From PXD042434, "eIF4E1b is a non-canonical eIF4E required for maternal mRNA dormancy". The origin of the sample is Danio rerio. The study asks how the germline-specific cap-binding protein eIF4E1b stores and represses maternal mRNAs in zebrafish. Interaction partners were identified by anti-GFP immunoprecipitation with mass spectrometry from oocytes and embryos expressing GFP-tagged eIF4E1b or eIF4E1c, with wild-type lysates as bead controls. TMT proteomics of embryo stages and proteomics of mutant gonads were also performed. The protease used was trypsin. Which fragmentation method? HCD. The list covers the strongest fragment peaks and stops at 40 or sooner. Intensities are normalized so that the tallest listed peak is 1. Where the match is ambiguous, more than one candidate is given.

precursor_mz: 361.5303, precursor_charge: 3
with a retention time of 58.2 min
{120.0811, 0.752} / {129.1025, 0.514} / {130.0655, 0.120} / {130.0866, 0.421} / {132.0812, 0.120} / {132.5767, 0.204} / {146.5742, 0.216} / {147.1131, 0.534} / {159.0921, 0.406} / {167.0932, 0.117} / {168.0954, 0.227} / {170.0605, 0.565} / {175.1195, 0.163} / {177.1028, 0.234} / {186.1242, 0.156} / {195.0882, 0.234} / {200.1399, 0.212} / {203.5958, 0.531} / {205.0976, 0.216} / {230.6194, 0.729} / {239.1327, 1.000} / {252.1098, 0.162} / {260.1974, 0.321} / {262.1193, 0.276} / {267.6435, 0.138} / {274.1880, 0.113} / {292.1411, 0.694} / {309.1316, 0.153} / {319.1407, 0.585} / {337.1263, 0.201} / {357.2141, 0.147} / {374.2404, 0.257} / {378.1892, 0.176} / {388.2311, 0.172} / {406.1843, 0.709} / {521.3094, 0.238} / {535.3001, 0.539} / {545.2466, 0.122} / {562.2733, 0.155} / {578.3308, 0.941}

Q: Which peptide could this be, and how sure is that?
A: PGHNVGFNIK
Match confidence: near certain

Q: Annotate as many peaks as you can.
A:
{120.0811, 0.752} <Imm-F> / {129.1025, 0.514} <y1-H2O> / {130.0655, 0.120} <n/a> / {130.0866, 0.421} <y1-NH3> / {132.0812, 0.120} <n/a> / {132.5767, 0.204} <n/a> / {146.5742, 0.216} <b3 2+> / {147.1131, 0.534} <y1> / {159.0921, 0.406} <n/a> / {167.0932, 0.117} <int. GH-CO> / {168.0954, 0.227} <n/a> / {170.0605, 0.565} <n/a> / {175.1195, 0.163} <n/a> / {177.1028, 0.234} <int. GF-CO> / {186.1242, 0.156} <n/a> / {195.0882, 0.234} <int. GH> / {200.1399, 0.212} <n/a> / {203.5958, 0.531} <b4 2+> / {205.0976, 0.216} <int. GF> / {230.6194, 0.729} <n/a> / {239.1327, 1.000} <n/a> / {252.1098, 0.162} <int. HN> / {260.1974, 0.321} <y2> / {262.1193, 0.276} <int. FN> / {267.6435, 0.138} <n/a> / {274.1880, 0.113} <n/a> / {292.1411, 0.694} <b3> / {309.1316, 0.153} <int. GHN> / {319.1407, 0.585} <int. GFN> / {337.1263, 0.201} <n/a> / {357.2141, 0.147} <y3-NH3> / {374.2404, 0.257} <y3> / {378.1892, 0.176} <a4> / {388.2311, 0.172} <n/a> / {406.1843, 0.709} <b4> / {521.3094, 0.238} <y4> / {535.3001, 0.539} <n/a> / {545.2466, 0.122} <b6-NH3> / {562.2733, 0.155} <b6> / {578.3308, 0.941} <y5>

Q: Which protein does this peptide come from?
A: Elongation factor 1-alpha (eef1a1l3, Q7ZWA1), residues 329 to 338.